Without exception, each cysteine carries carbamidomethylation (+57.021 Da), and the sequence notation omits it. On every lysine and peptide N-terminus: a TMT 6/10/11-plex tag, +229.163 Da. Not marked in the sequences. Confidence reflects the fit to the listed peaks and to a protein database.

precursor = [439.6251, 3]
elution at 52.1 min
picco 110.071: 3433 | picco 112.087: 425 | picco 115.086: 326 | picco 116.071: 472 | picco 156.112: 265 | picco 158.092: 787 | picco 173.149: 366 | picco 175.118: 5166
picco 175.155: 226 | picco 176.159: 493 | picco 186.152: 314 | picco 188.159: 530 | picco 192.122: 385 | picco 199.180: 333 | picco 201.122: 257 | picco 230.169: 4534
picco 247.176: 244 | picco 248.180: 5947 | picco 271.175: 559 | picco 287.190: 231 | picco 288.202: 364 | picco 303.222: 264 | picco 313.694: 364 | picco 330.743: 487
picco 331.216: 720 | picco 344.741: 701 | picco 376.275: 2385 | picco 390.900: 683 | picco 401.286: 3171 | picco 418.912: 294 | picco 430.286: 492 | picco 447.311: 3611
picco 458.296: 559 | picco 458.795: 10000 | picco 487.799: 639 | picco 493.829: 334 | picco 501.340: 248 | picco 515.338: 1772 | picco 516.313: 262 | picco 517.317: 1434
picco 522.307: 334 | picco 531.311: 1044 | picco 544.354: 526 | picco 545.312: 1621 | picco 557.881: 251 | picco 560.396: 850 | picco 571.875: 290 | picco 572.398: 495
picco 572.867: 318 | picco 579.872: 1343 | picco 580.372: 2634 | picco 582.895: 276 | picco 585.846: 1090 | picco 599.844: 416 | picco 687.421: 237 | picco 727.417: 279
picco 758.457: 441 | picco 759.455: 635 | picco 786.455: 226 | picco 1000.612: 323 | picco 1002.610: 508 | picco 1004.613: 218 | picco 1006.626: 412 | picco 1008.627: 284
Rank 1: TKIDIIR
Posterior probability: 0.99
Formula: C54[13C]8H111N13[15N]2O15 | Intensity explained: 42% | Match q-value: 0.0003 | Protein: Serine/threonine-protein kinase N1 (Pkn1, P70268) | Species: Mus musculus | Neutral mass: 1315.853 Da
Assigned peaks:
| m/z | ion |
|---|---|
| 112.087 | immonium R-NH3 |
| 158.092 | y1-NH3 |
| 175.118 | y1 |
| 230.169 | whole tag |
| 271.175 | y2-NH3 |
| 288.202 | y2 |
| 303.222 | a1 |
| 331.216 | b1 |
| 344.741 | b2++ |
| 401.286 | y3 |
| 458.795 | b4++ |
| 493.829 | y6++ |
| 515.338 | b5++ |
| 516.313 | y4 |
| 571.875 | b6++ |

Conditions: Organism(s): Mus musculus. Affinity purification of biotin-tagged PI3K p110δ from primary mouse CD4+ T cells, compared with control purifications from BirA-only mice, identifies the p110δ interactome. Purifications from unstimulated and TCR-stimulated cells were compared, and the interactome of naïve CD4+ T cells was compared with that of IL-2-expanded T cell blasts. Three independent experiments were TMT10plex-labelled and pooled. The sample: material: CD4+ T cell blasts; extract: streptavidin affinity purification; mixed: p110δ-AviTag vs control pull-down, unstimulated vs TCR-stimulated. Digestion protease: trypsin. Acquisition: HCD on Q Exactive Plus.